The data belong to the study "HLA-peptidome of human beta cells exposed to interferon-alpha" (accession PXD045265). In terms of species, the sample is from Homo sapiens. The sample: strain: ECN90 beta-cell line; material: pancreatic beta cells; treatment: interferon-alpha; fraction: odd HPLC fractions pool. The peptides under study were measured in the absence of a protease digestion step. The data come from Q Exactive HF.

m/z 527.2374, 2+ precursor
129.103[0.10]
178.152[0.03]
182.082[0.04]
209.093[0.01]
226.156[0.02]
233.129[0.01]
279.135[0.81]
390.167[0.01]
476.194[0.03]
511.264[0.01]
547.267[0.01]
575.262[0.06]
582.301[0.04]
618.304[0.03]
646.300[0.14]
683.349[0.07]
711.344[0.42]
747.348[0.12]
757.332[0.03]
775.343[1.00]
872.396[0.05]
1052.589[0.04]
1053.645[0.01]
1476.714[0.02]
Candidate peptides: {"GRM(ox)DVAEPY": 0.99}
PTMs: oxidation on M3
Elemental formula: C44H68N12O16S
Precursor mass error: +0.5 ppm
Protein: Interferon regulatory factor 9 (IRF9, Q00978)
Taxon: Homo sapiens
Residues whose order the peaks leave open: G1-D4
Assignments:
129.103[0.10] (none)
178.152[0.03] (none)
182.082[0.04] (y_1+)
209.093[0.01] (none)
226.156[0.02] (none)
233.129[0.01] (none)
279.135[0.81] (y_2+)
390.167[0.01] (y_3-H2O+)
476.194[0.03] (b_4+)
511.264[0.01] (b_5-CH4SO+)
547.267[0.01] (a_5+)
575.262[0.06] (b_5+)
582.301[0.04] (b_6-CH4SO+)
618.304[0.03] (a_6+)
646.300[0.14] (b_6+)
683.349[0.07] (none)
711.344[0.42] (b_7-CH4SO+)
747.348[0.12] (a_7+)
757.332[0.03] (b_7-H2O+)
775.343[1.00] (b_7+)
872.396[0.05] (b_8+)
1052.589[0.04] (none)
1053.645[0.01] (none)
1476.714[0.02] (none)